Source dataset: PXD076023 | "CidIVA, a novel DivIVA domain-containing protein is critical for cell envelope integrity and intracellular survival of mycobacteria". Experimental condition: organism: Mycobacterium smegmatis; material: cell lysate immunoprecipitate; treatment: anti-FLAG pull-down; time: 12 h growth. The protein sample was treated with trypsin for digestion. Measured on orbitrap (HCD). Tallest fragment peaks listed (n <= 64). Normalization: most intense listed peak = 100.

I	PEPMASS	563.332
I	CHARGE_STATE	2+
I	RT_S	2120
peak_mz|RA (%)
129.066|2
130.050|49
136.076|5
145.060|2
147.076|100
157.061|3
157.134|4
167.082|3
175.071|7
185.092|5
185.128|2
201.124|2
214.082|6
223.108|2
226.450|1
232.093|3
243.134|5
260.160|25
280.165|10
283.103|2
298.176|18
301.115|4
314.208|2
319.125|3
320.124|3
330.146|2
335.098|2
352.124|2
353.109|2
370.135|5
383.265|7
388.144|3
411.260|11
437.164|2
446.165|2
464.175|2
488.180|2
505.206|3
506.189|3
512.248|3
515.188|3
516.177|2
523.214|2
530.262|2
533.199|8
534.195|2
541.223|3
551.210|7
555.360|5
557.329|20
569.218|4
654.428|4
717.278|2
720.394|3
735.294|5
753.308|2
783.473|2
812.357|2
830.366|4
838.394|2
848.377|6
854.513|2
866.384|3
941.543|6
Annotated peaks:
157.134: a2
185.128: b2
555.360: y5
654.428: y6
783.473: y7
941.543: y9
ID: ALSAEVAVIPR
Match confidence: 90%
Mods: none
Molecular formula: C50H88N14O15
Intensity explained: 5%
Cleavages seen: 4 of 10
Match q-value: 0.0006
Neutral mass: 1124.649 Da